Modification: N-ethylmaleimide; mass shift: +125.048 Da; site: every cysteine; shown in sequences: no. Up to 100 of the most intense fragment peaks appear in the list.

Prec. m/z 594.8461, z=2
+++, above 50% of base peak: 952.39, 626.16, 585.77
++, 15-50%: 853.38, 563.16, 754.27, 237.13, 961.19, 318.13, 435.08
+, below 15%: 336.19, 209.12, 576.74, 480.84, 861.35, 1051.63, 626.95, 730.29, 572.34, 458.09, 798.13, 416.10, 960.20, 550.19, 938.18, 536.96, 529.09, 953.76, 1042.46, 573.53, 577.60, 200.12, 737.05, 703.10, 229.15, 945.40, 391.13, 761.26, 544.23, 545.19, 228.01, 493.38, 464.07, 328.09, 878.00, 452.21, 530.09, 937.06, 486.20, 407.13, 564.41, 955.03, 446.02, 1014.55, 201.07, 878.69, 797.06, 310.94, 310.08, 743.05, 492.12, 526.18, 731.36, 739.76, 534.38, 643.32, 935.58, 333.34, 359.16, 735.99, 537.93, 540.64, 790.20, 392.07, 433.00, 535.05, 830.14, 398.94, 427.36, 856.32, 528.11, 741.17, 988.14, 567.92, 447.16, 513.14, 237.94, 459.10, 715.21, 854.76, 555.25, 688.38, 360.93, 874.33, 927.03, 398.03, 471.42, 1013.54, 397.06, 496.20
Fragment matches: y4 = 458.09, y5 +A = 529.09, y6 +P = 626.16, y7 +Q = 754.27, y8 +V = 853.38, y9 +V = 952.39, y10 +V = 1051.63, y10++ = 526.18, b2 +HV = 237.13, b3 +V = 336.19, b4 +V = 435.08, b5 +Q = 563.16, b10 = 1014.55, b3-H2O = 318.13, a2 = 209.12, a4 = 407.13, precursor-H2O++ = 585.77, y4 isotope = 459.10
Proposed sequence: HVVVQPAPSVR
Assignment confidence: 0.99
Alternatives: nothing close
Mass error: +0.1 ppm; Neutral mass: 1187.678 Da; Residues whose order the peaks leave open: P8-V10

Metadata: Proteins were cut into peptides with trypsin. Fragmentation was carried out by CID, with Orbitrap Fusion Lumos as the instrument. Expect fragment mass errors of up to 0.5 m/z.